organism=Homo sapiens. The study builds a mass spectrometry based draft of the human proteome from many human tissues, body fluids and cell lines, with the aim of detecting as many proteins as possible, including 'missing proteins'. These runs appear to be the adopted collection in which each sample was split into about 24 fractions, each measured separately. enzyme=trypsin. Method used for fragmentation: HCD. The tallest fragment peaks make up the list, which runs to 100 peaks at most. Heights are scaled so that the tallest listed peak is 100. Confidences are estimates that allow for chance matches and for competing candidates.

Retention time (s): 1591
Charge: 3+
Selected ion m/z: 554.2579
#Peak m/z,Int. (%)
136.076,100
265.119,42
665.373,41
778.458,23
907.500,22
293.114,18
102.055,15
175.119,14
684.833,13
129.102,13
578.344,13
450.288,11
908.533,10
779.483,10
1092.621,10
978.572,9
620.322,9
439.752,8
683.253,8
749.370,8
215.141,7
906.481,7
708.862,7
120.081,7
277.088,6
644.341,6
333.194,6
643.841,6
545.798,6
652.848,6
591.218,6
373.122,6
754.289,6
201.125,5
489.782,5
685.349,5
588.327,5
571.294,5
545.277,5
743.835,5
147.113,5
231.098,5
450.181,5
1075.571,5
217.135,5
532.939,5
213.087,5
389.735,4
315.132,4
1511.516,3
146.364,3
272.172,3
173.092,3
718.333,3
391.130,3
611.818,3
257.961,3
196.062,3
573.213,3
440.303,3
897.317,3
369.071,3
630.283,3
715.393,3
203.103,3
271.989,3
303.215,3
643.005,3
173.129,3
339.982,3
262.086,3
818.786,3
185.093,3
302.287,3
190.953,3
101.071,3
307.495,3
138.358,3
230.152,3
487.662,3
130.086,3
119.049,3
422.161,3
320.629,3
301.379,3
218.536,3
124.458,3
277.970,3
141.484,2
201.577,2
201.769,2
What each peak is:
- 101.07: immonium Q
- 102.06: immonium E
- 120.08: immonium F
- 136.08: immonium Y
- 173.13: int(IS-CO)
- 175.12: y1
- 201.13: int(IS)
- 217.14: y3-NH3(2+)
- 262.09: int(M(+15.99)N)
- 265.12: a2
- 277.09: int(EM(+15.99))
- 293.11: b2
- 303.22: y2
- 315.13: int(NAE)
- 333.19: y5(2+)
- 373.12: int(EM(+15.99)N-H2O)
- 389.74: y6(2+)
- 391.13: int(EM(+15.99)N)
- 422.16: b3
- 450.29: y3
- 489.78: y8(2+)
- 578.34: y4
- 620.32: y10(2+)
- 665.37: y5
- 684.83: y11(2+)
- 743.84: b12(2+)
- 749.37: y12(2+)
- 754.29: b6
- 778.46: y6
- 907.50: y7
- 1075.57: y9-NH3
Ranked matches: {"YEEM(+15.99)NAEISQFKR": 0.99}
Elemental formula: C71H109N19O25S; Monoisotopic mass: 1659.7563 Da; Matched intensity: 60%; Bond coverage: 11 of 12; Protein's organism: Homo sapiens; Neutral mass: 1659.752 Da; Order taken from the database: M4-N5